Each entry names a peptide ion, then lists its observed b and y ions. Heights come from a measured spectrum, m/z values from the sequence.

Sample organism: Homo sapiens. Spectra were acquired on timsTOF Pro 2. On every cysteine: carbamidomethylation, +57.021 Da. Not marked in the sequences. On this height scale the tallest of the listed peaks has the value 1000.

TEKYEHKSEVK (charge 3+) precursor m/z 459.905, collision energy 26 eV
394.68  544 b6 2+;
458.73  1000 b7 2+;
462.26  703 y4;
510.26  634 y8 2+;
522.26  762 b4;
566.77  515 b9 2+;
574.31  564 y9 2+;
590.35  396 y5;
727.41  218 y6;
788.36  109 b6;
856.45  119 y7

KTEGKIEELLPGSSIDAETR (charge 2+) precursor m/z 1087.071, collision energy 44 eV
276.17  1000 y2;
476.25  517 y4;
544.31  367 b5;
1028.56  417 b9;
1032.50  750 y10;
1141.65  717 b10;
1629.83  200 y15;
1697.90  433 b16

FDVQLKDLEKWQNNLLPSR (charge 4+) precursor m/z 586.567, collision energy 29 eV
263.10  495 b2;
359.20  1000 y3;
423.72  262 b7 2+;
472.29  592 y4;
585.37  602 y5;
628.35  233 y10 2+;
699.41  388 y6;
749.41  456 y12 2+;
927.52  495 y15 2+;
1088.56  417 b9;
1127.60  388 y9;
1255.69  97 y10

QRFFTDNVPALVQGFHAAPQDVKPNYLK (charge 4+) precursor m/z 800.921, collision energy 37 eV
432.24  955 b3;
455.21  621 b7 2+;
488.78  1000 y8 2+;
579.30  197 b4;
634.36  924 y5;
636.85  576 y11 2+;
680.35  970 b5;
909.42  985 b7;
929.47  424 b16 2+;
956.51  333 y17 2+;
1008.49  682 b8;
1048.57  151 y19 2+;
1097.09  1000 y20 2+;
1201.66  409 y10;
1203.65  803 y22 2+;
1332.69  803 b24 2+;
1388.73  348 b12

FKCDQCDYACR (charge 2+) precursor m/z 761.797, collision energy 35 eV
276.17  630 b2;
406.19  562 y3;
436.20  603 b3;
569.25  329 y4;
844.31  1000 y6;
1087.39  740 y8;
1247.42  137 y9

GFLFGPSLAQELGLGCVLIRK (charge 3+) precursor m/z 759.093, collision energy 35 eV
205.10  709 b2;
465.25  364 b4;
564.85  527 y10 2+;
728.92  218 y13 2+;
845.50  364 y7;
877.50  418 y16 2+;
906.01  945 y17 2+;
1015.61  182 y9;
1036.09  673 y19 2+;
1128.69  636 y10;
1385.79  1000 y12

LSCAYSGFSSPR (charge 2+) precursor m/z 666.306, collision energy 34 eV
272.17  172 y2;
359.20  172 y3;
361.15  231 b3;
432.19  436 b4;
446.24  296 y4;
593.30  365 y5;
595.25  204 b5;
650.33  505 y6;
737.36  1000 y7;
886.38  65 b8;
900.42  882 y8;
971.46  693 y9;
1131.49  172 y10;
1218.52  505 y11

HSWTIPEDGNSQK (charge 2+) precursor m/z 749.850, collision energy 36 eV
225.10  889 b2;
362.20  657 y3;
411.18  959 b3;
476.25  232 y4;
512.23  222 b4;
533.27  485 y5;
625.31  444 b5;
648.29  242 y6;
874.39  1000 y8;
966.43  212 b8;
987.47  374 y9;
1088.52  111 y10;
1137.50  101 b10;
1274.60  485 y11;
1352.59  111 b12;
1361.63  242 y12

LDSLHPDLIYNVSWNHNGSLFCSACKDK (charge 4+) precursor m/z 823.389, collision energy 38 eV
429.23  544 b4;
550.27  344 y4;
566.29  733 b5;
641.33  689 b11 2+;
663.35  256 b6;
708.33  244 y6;
734.38  789 b13 2+;
778.37  244 b7;
868.37  355 y7;
891.46  433 b8;
955.92  311 y16 2+;
1004.54  311 b9;
1062.47  1000 y18 2+;
1138.56  278 b20 2+;
1144.00  778 y19 2+;
1200.55  111 y20 2+;
1272.57  378 y11

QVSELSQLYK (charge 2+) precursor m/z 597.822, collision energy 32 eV
310.18  716 y2;
423.26  1000 y3;
551.32  642 y4;
638.35  432 y5;
751.43  842 y6;
880.48  547 y7;
967.51  674 y8;
1066.58  105 y9

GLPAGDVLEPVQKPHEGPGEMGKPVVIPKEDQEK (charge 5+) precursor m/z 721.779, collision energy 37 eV
268.17  483 b3;
404.21  586 y3;
437.22  931 y7 2+;
493.76  931 y8 2+;
519.24  741 y4;
641.36  362 y11 2+;
648.28  983 y5;
723.40  604 b8;
776.38  862 y6;
799.43  759 y14 2+;
873.43  931 y7;
892.47  500 y16 2+;
939.99  1000 b19 2+;
969.50  655 y18 2+;
986.52  793 y8;
1085.58  379 y9;
1151.08  172 y21 2+;
1184.65  172 y10;
1260.65  672 b25 2+;
1281.70  724 y11;
1377.22  190 y25 2+

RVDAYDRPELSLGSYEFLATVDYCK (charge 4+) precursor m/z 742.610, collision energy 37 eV
470.21  277 y3;
551.77  555 b9 2+;
585.23  327 y4;
651.83  109 b11 2+;
684.30  852 y5;
720.33  396 b6;
736.88  703 b13 2+;
780.39  346 b14 2+;
785.35  436 y6;
856.39  812 y7;
861.93  1000 b15 2+;
926.45  238 b16 2+;
969.47  287 y8;
999.98  515 b17 2+;
1056.52  456 b18 2+;
1116.54  228 y9

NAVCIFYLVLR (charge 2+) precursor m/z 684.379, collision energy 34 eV
285.16  113 b3;
288.20  711 y2;
387.27  103 y3;
445.19  794 b4;
663.42  1000 y5;
705.34  546 b6;
810.49  351 y6;
923.57  660 y7;
1083.60  845 y8;
1182.67  557 y9

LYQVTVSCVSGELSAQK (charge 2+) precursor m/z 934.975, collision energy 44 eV
275.17  178 y2;
277.15  155 b2;
346.21  302 y3;
405.21  1000 b3;
433.24  798 y4;
504.28  589 b4;
546.32  78 y5;
605.33  271 b5;
675.37  186 y6;
704.40  667 b6;
732.39  395 y7;
791.43  155 b7;
819.42  550 y8;
918.49  403 y9;
1078.52  240 y10;
1137.56  264 b10;
1165.55  403 y11;
1264.62  256 y12;
1365.67  349 y13;
1464.74  349 y14